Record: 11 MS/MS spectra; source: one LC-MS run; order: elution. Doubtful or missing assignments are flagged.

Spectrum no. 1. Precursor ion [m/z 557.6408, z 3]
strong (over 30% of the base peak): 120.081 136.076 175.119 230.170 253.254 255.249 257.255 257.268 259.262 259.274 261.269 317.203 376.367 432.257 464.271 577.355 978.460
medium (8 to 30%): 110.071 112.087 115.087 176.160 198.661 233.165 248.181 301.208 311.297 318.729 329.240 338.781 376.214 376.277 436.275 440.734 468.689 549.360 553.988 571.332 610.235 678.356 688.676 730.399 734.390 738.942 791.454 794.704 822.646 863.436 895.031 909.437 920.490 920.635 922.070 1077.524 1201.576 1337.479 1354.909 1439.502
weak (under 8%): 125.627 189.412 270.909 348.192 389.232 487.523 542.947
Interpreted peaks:
175.119 y1 +R
432.257 y4 +GSL
376.214 y6++ +YR
440.734 y7++ +E
317.203 b1 +[TMT6plex]-S
464.271 b2 +F
577.355 b3 +I
791.454 b5 +VD
920.490 b6 +E
571.332 y5-NH3
734.390 y6-NH3
863.436 y7-NH3
978.460 y8-NH3
1077.524 y9-NH3
436.275 a2
549.360 a3
112.087 imm R-NH3
120.081 imm F
136.076 imm Y
230.170 intact tag
Best candidate: [TMT6plex]-SFIVDEYRGSLR - 0.95

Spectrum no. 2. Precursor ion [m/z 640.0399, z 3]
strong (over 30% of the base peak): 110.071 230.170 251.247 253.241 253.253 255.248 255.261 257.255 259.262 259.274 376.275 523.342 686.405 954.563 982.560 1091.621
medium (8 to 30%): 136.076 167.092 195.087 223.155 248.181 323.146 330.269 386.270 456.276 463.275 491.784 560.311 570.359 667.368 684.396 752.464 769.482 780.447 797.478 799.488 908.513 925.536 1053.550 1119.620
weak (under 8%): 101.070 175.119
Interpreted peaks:
376.275 y1 +K[TMT6plex]
523.342 y2 +F
686.405 y3 +Y
799.488 y4 +I
386.270 b1 +[TMT6plex]-R
570.359 b3 +SP
684.396 b4 +N
797.478 b5 +L
925.536 b6 +Q
463.275 b6++
982.560 b7 +G
491.784 b7++
1119.620 b8 +H
560.311 b8++
456.276 b2-NH3
667.368 b4-NH3
780.447 b5-NH3
908.513 b6-NH3
769.482 a5
954.563 a7
1091.621 a8
323.146 int. QGH
101.070 imm Q
110.071 imm H
136.076 imm Y
230.170 intact tag
Best candidate: [TMT6plex]-RSPNLQGHIYFK[TMT6plex] - 0.99

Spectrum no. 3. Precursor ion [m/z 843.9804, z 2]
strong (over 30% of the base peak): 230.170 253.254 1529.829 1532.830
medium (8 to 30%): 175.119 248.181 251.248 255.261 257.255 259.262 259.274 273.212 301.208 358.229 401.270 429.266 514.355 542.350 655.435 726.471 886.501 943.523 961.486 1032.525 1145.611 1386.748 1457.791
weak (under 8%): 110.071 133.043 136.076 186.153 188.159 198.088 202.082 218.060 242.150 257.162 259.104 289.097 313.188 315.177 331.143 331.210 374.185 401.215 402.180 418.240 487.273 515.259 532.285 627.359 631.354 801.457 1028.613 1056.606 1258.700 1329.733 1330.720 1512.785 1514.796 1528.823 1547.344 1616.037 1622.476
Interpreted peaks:
175.119 y1 +R
331.210 y3 +GV
418.240 y4 +S
532.285 y5 +N
631.354 y6 +V
801.457 y8 +GI
961.486 y9 +C[Carbamidomethyl]
1032.525 y10 +A
1145.611 y11 +L
1258.700 y12 +L
1329.733 y13 +A
1386.748 y14 +G
301.208 b1 +[TMT6plex]-A
358.229 b2 +G
429.266 b3 +A
542.350 b4 +L
655.435 b5 +L
726.471 b6 +A
886.501 b7 +C[Carbamidomethyl]
943.523 b8 +G
1056.606 b9 +I
257.162 y2-NH3
401.215 y4-NH3
515.259 y5-NH3
273.212 a1
401.270 a3
514.355 a4
1028.613 a9
242.150 int. GAL
259.104 int. NSG
289.097 int. AC[Carbamidomethyl]G
331.143 int. C[Carbamidomethyl]GI
402.180 int. LAC[Carbamidomethyl]G
133.043 imm C(cam)
230.170 intact tag
Best candidate: [TMT6plex]-AGALLAC[Carbamidomethyl]GIVNSGVR - 0.99

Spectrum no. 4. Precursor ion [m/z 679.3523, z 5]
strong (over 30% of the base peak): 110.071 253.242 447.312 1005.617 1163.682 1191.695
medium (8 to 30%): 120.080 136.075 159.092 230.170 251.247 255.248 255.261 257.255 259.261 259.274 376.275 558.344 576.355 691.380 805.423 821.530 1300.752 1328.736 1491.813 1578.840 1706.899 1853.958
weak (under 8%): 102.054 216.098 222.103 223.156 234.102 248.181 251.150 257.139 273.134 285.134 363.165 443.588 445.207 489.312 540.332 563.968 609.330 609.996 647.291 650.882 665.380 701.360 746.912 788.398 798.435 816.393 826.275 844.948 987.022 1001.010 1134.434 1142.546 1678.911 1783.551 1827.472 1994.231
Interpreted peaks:
376.275 y1 +K[TMT6plex]
447.312 y2 +A
576.355 y3 +E
691.380 y4 +D
805.423 y5 +N
1142.546 y8 +SSY
821.530 b3 +[TMT6plex]-K[TMT6plex]FS
1005.617 b5 +PS
1191.695 b6 +W
1328.736 b7 +H
443.588 b7+++
1491.813 b8 +Y
1578.840 b9 +S
1706.899 b10 +Q
1853.958 b11 +F
1001.010 b12++ +F
558.344 y3-H2O
788.398 y5-NH3
844.948 b10-H2O++
1300.752 a7
1678.911 a10
216.098 int. SQ
223.156 int. HL-CO
251.150 int. HL
257.139 int. FH-CO
285.134 int. FH
363.165 int. SQF
102.054 imm E
110.071 imm H
120.080 imm F
136.075 imm Y
159.092 imm W
230.170 intact tag
Best candidate: [TMT6plex]-K[TMT6plex]FSPSWHYSQFFHLSSYNDEAK[TMT6plex] - 0.99

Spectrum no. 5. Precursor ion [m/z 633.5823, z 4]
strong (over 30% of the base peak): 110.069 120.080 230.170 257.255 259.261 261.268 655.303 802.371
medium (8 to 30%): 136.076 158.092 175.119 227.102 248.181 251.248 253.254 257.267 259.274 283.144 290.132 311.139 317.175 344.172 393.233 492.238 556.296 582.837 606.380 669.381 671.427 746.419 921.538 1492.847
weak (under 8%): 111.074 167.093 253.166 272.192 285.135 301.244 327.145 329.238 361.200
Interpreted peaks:
175.119 y1 +R
361.200 y2 +W
492.238 y3 +M
655.303 y4 +Y
802.371 y5 +F
393.233 b1 +[TMT6plex]-Y
556.296 b2 +Y
669.381 b3 +I
582.837 b7++
746.419 b10++ +VVE
158.092 y1-NH3
344.172 y2-NH3
921.538 b5-NH3
227.102 int. PE
283.144 int. FY-CO
285.135 int. HF
311.139 int. FY
110.069 imm H
120.080 imm F
136.076 imm Y
230.170 intact tag
111.074 imm H isotope
Best candidate: [TMT6plex]-YYILRPEVVETHFYMWR - 0.99

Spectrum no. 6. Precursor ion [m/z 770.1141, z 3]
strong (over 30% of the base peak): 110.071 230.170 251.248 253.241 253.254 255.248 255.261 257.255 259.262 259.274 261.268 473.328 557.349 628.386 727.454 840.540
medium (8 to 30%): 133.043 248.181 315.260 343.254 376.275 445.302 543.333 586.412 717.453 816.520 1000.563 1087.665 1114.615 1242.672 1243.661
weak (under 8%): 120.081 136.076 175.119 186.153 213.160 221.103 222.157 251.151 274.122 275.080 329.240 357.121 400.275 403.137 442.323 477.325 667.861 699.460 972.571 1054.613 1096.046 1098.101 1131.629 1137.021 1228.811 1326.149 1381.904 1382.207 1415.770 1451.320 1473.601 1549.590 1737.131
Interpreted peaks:
376.275 y1 +K[TMT6plex]
473.328 y2 +P
586.412 y3 +L
717.453 y4 +M
816.520 y5 +V
343.254 b1 +[TMT6plex]-I
442.323 b2 +V
557.349 b3 +D
628.386 b4 +A
727.454 b5 +V
840.540 b6 +L
1000.563 b7 +C[Carbamidomethyl]
1114.615 b8 +N
1242.672 b9 +Q
315.260 a1
699.460 a5
972.571 a7
213.160 int. VL
251.151 int. HI
274.122 int. LC[Carbamidomethyl]
275.080 int. C[Carbamidomethyl]N
403.137 int. C[Carbamidomethyl]NQ
110.071 imm H
133.043 imm C(cam)
230.170 intact tag
Best candidate: [TMT6plex]-IVDAVLC[Carbamidomethyl]NQHIVMLPK[TMT6plex] - 0.99

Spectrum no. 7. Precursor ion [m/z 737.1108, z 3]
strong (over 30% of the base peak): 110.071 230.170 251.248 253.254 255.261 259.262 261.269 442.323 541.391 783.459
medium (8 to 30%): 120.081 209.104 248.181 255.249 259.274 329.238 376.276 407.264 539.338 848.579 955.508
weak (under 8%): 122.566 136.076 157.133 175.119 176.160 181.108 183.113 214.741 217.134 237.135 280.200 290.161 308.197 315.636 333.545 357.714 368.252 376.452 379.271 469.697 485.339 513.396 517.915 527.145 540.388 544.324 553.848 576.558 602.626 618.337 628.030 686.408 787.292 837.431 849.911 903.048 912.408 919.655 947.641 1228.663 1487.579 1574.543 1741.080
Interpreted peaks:
376.276 y1 +K[TMT6plex]
539.338 y2 +Y
686.408 y3 +F
783.459 y4 +P
955.508 y6 +GD
329.238 b1 +[TMT6plex]-V
442.323 b2 +L
541.391 b3 +V
848.579 b6 +PPI
947.641 b7 +V
513.396 a3
919.655 a7
181.108 int. HA-CO
209.104 int. HA
237.135 int. VH
308.197 int. PPI
407.264 int. LVPP
544.324 int. PPIVH
110.071 imm H
120.081 imm F
136.076 imm Y
230.170 intact tag
Best candidate: [TMT6plex]-VLVPPIVHAVGDPFYK[TMT6plex] - 0.99

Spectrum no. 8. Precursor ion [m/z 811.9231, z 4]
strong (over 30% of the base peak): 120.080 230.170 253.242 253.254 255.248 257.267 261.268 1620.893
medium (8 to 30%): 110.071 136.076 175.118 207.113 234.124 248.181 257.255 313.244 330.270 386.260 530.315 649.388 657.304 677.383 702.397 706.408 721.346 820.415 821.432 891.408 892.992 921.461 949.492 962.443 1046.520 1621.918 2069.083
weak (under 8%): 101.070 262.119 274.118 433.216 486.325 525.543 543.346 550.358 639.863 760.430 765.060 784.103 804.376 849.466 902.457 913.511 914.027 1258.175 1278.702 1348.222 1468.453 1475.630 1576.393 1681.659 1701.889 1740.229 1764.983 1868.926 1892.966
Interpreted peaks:
175.118 y1 +R
433.216 y4 +SGN
657.304 y6 +SH
804.376 y7 +F
891.408 y8 +S
962.443 y9 +A
702.397 b5
849.466 b6 +F
2069.083 b15
677.383 int. TMK[TMT6plex]S
101.070 imm Q
110.071 imm H
120.080 imm F
230.170 intact tag
Best candidate: [TMT6plex]-SLQGSFTMK[TMT6plex]SSLVEDTIASFSHSGNR - 0.90

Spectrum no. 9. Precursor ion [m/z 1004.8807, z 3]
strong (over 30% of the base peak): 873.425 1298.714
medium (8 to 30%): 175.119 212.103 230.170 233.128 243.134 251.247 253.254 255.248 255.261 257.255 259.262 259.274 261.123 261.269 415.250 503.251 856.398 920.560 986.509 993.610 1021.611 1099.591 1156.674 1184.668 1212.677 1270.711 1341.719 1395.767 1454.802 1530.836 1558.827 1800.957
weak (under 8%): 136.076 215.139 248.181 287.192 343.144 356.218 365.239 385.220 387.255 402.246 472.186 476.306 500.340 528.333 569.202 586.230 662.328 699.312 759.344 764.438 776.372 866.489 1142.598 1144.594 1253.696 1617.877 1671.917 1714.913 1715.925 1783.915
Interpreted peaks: -
Best candidate: not identified

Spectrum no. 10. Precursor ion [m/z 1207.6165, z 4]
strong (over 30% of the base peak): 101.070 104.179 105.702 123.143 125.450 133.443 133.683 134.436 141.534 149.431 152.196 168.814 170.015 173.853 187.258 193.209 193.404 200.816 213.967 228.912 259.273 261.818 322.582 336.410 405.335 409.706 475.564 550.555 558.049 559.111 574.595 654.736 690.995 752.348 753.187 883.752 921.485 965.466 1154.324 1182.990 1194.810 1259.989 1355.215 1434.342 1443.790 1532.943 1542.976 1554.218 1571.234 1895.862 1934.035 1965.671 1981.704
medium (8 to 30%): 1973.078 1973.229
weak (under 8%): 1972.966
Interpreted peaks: -
Best candidate: unknown

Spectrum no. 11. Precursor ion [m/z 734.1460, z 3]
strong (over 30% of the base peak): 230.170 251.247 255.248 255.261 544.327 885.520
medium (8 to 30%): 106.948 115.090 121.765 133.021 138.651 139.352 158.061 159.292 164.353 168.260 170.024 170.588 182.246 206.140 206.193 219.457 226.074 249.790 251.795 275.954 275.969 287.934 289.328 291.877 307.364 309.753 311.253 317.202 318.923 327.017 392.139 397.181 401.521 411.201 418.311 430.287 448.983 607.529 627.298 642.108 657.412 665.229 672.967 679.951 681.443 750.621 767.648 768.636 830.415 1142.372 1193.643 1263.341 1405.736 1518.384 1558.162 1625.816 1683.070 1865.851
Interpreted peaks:
317.202 b1 +[TMT6plex]-S
430.287 b2 +I
544.327 b3 +N
657.412 b4 +I
885.520 b6 +LD
230.170 intact tag
Best candidate: [TMT6plex]-SINILDILTALAK[TMT6plex]K[TMT6plex] - 0.50

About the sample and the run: organism=Mytilus galloprovincialis. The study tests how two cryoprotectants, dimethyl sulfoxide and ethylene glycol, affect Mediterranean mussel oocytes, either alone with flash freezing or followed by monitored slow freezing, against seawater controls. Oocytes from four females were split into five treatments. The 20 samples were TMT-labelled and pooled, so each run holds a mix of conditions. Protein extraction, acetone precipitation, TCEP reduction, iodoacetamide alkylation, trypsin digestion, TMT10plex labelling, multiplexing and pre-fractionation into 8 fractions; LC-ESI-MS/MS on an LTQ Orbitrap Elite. Recorded for this sample: material: oocytes; multiplexed conditions: seawater control, DMSO 1.5 M, ethylene glycol 1.5 M, each cryoprotectant with flash freezing or monitored slow freezing; fraction: 8. Digestion enzyme: trypsin. Mass spectrometer used: LTQ Orbitrap Elite.